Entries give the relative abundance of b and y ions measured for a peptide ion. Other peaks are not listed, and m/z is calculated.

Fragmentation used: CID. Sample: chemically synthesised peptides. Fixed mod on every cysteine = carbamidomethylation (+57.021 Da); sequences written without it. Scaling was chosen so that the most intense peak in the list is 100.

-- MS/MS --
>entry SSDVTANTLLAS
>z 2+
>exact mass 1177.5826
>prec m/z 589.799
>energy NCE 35
<175.0713, 3> (b2)
<177.0870, 1> (y2)
<290.0983, 37> (b3)
<290.1711, 37> (y3)
<389.1667, 52> (b4)
<403.2551, 6> (y4)
<490.2144, 31> (b5)
<504.3028, 15> (y5)
<561.2515, 35> (b6)
<618.3457, 18> (y6)
<675.2944, 9> (b7)
<689.3828, 40> (y7)
<776.3421, 6> (b8)
<790.4305, 100> (y8)
<889.4261, 39> (b9)
<889.4989, 39> (y9)
<1002.5102, 15> (b10)
<1004.5259, 18> (y10)
<1073.5474, 1> (b11)
<1091.5579, 1> (y11)

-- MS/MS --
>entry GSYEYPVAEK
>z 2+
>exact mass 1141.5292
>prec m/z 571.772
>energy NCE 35
<272.1605, 1> (y5²⁺)
<276.1554, 6> (y2)
<308.1241, 6> (b3)
<347.1925, 12> (y3)
<418.2134, 1> (y7²⁺)
<437.1667, 41> (b4)
<446.2609, 3> (y4)
<499.7451, 91> (y8²⁺)
<543.2611, 76> (y9²⁺)
<543.3137, 76> (y5)
<600.2300, 32> (b5)
<697.2828, 2> (b6)
<706.3770, 100> (y6)
<796.3512, 8> (b7)
<835.4196, 44> (y7)
<867.3883, 5> (b8)
<996.4309, 12> (b9)
<998.4829, 8> (y8)

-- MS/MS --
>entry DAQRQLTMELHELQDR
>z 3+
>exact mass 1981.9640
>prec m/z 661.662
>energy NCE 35
<209.6059, 1> (y3²⁺)
<266.1479, 1> (y4²⁺)
<290.1459, 4> (y2)
<300.1484, 4> (b5²⁺)
<315.1299, 2> (b3)
<330.6692, 2> (y5²⁺)
<356.6905, 9> (b6²⁺)
<399.1987, 68> (y6²⁺)
<407.2143, 8> (b7²⁺)
<418.2045, 20> (y3)
<455.7407, 33> (y7²⁺)
<471.2310, 10> (b4)
<472.7346, 9> (b8²⁺)
<520.2620, 14> (y8²⁺)
<531.2885, 80> (y4)
<537.2559, 15> (b9²⁺)
<585.7822, 13> (y9²⁺)
<593.7979, 13> (b10²⁺)
<599.2896, 23> (b5)
<636.3061, 18> (y10²⁺)
<660.3311, 1> (y5)
<662.3273, 2> (b11²⁺)
<692.8481, 5> (y11²⁺)
<712.3737, 25> (b6)
<726.8486, 71> (b12²⁺)
<783.3907, 22> (b13²⁺)
<797.3900, 89> (y6)
<813.4213, 23> (b7)
<834.9279, 10> (y13²⁺)
<847.4200, 30> (b14²⁺)
<904.9334, 100> (b15²⁺)
<910.4741, 30> (y7)
<934.4758, 7> (y15²⁺)
<944.4619, 23> (b8)
<1039.5167, 13> (y8)
<1073.5044, 58> (b9)
<1170.5571, 2> (y9)
<1186.5885, 65> (b10)
<1323.6473, 2> (b11)

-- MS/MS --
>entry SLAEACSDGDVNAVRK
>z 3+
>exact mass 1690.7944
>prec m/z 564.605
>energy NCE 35
<201.1234, 6> (b2)
<237.1634, 1> (y4²⁺)
<272.1605, 3> (b3)
<294.1848, 1> (y5²⁺)
<303.2139, 1> (y2)
<343.7190, 1> (y6²⁺)
<401.2031, 2> (b4)
<401.2325, 2> (y7²⁺)
<402.2823, 1> (y3)
<429.7432, 1> (y8²⁺)
<472.2402, 2> (b5)
<473.3195, 1> (y4)
<487.2567, 1> (y9²⁺)
<530.7727, 3> (y10²⁺)
<587.3624, 1> (y5)
<610.7880, 9> (y11²⁺)
<632.2708, 1> (b6)
<646.3066, 20> (y12²⁺)
<686.4308, 1> (y6)
<710.8279, 18> (y13²⁺)
<719.3029, 1> (b7)
<746.3464, 100> (y14²⁺)
<773.3517, 1> (b15²⁺)
<801.4577, 1> (y7)
<802.8885, 1> (y15²⁺)
<834.3298, 1> (b8)
<858.4792, 1> (y8)
<973.5061, 1> (y9)
<1006.3782, 1> (b10)
<1105.4467, 1> (b11)
<1219.4895, 1> (b12)

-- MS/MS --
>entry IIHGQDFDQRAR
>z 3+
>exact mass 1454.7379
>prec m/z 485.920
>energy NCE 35
<175.1190, 2> (y1)
<211.1315, 2> (b4²⁺)
<227.1754, 6> (b2)
<246.1561, 2> (y2)
<265.6615, 77> (y4²⁺)
<275.1608, 1> (b5²⁺)
<323.1750, 1> (y5²⁺)
<332.6743, 1> (b6²⁺)
<364.2343, 18> (b3)
<396.7092, 51> (y6²⁺)
<402.2572, 1> (y3)
<406.2085, 1> (b7²⁺)
<421.2558, 2> (b4)
<454.2227, 5> (y7²⁺)
<518.2520, 5> (y8²⁺)
<527.7513, 1> (b9²⁺)
<530.3157, 3> (y4)
<546.7627, 87> (y9²⁺)
<549.3143, 1> (b5)
<615.2921, 100> (y10²⁺)
<641.3204, 1> (b11²⁺)
<664.3413, 15> (b6)
<671.8342, 7> (y11²⁺)
<792.4111, 1> (y6)
<811.4097, 1> (b7)
<907.4380, 1> (y7)
<926.4366, 16> (b8)
<1092.5181, 1> (y9)

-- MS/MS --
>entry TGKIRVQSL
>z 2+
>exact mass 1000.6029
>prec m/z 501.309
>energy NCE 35
<159.0764, 3> (b2)
<200.6314, 1> (b4²⁺)
<219.1339, 18> (y2)
<278.6819, 2> (b5²⁺)
<287.1714, 13> (b3)
<301.6847, 1> (y5²⁺)
<328.2161, 3> (b6²⁺)
<347.1925, 5> (y3)
<358.2267, 1> (y6²⁺)
<392.2454, 41> (b7²⁺)
<400.2554, 29> (b4)
<422.2742, 98> (y7²⁺)
<435.7614, 40> (b8²⁺)
<446.2609, 2> (y4)
<450.7849, 39> (y8²⁺)
<556.3566, 20> (b5)
<602.3621, 66> (y5)
<655.4250, 18> (b6)
<715.4461, 100> (y6)
<783.4835, 35> (b7)
<843.5411, 7> (y7)
<870.5156, 3> (b8)
<900.5625, 2> (y8)

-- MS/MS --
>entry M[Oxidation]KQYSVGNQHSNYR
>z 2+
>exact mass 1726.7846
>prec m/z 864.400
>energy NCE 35
<276.1376, 10> (b2)
<338.1823, 5> (y2)
<404.1962, 13> (b3)
<452.2252, 13> (y3)
<462.7158, 3> (b8²⁺)
<526.7451, 1> (b9²⁺)
<539.2573, 39> (y4)
<567.2595, 8> (b4)
<595.2746, 1> (b10²⁺)
<654.2916, 9> (b5)
<662.8051, 2> (y11²⁺)
<676.3162, 48> (y5)
<726.8344, 9> (y12²⁺)
<753.3600, 27> (b6)
<777.3437, 1> (b13²⁺)
<790.8818, 4> (y13²⁺)
<804.3748, 18> (y6)
<810.3815, 30> (b7)
<918.4177, 17> (y7)
<924.4244, 5> (b8)
<975.4391, 100> (y8)
<1052.4829, 9> (b9)
<1074.5076, 38> (y9)
<1161.5396, 60> (y10)
<1189.5419, 14> (b10)
<1276.5739, 6> (b11)
<1324.6029, 46> (y11)
<1390.6168, 3> (b12)
<1452.6615, 20> (y12)
<1553.6802, 4> (b13)

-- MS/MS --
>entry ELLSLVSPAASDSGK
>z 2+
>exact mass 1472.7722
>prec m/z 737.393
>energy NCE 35
<243.1339, 3> (b2)
<291.1663, 2> (y3)
<356.2180, 4> (b3)
<366.6798, 1> (y8²⁺)
<406.1932, 2> (y4)
<410.1958, 1> (y9²⁺)
<443.2500, 6> (b4)
<459.7300, 1> (y10²⁺)
<493.2253, 7> (y5)
<516.2720, 1> (y11²⁺)
<556.3341, 13> (b5)
<559.7880, 1> (y12²⁺)
<564.2624, 3> (y6)
<616.3301, 8> (y13²⁺)
<635.2995, 2> (y7)
<655.4025, 31> (b6)
<672.8721, 1> (y14²⁺)
<732.3522, 14> (y8)
<742.4345, 1> (b7)
<819.3843, 100> (y9)
<839.4873, 1> (b8)
<910.5244, 1> (b9)
<918.4527, 62> (y10)
<981.5615, 4> (b10)
<1031.5367, 13> (y11)
<1068.5935, 1> (b11)
<1118.5688, 18> (y12)
<1183.6205, 1> (b12)
<1231.6528, 3> (y13)
<1270.6525, 1> (b13)
<1327.6740, 1> (b14)
<1344.7369, 1> (y14)

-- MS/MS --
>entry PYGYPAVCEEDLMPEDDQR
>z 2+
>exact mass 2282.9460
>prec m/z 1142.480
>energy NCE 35
<318.1448, 1> (b3)
<418.2045, 6> (y3)
<481.2082, 7> (b4)
<533.2314, 3> (y4)
<578.2609, 2> (b5)
<624.2640, 1> (y10²⁺)
<649.2980, 4> (b6)
<662.2740, 2> (y5)
<748.3665, 11> (b7)
<759.3268, 100> (y6)
<768.8007, 1> (y12²⁺)
<818.3349, 1> (y13²⁺)
<890.3672, 26> (y7)
<902.3798, 14> (y15²⁺)
<908.3971, 3> (b8)
<983.9115, 3> (y16²⁺)
<1003.4513, 27> (y8)
<1012.4222, 6> (y17²⁺)
<1037.4397, 4> (b9)
<1118.4783, 10> (y9)
<1166.4823, 4> (b10)
<1247.5209, 9> (y10)
<1281.5093, 12> (b11)
<1376.5635, 10> (y11)
<1394.5933, 12> (b12)
<1525.6338, 32> (b13)
<1536.5941, 24> (y12)
<1622.6865, 1> (b14)
<1635.6625, 6> (y13)
<1706.6996, 3> (y14)
<1751.7291, 2> (b15)
<1803.7524, 39> (y15)
<1866.7561, 5> (b16)
<1966.8157, 1> (y16)
<1981.7831, 7> (b17)

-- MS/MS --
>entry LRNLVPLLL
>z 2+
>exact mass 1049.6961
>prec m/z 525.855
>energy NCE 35
<245.1860, 5> (y2)
<249.1634, 1> (b4²⁺)
<270.1924, 1> (b2)
<347.2239, 1> (b6²⁺)
<358.2700, 1> (y3)
<384.2354, 1> (b3)
<403.7660, 3> (b7²⁺)
<455.3228, 81> (y4)
<460.3080, 100> (b8²⁺)
<469.3133, 1> (y8²⁺)
<497.3195, 2> (b4)
<554.3912, 1> (y5)
<596.3879, 88> (b5)
<667.4753, 1> (y6)
<693.4406, 1> (b6)
<781.5182, 1> (y7)
<806.5247, 9> (b7)
<919.6088, 3> (b8)
<937.6193, 1> (y8)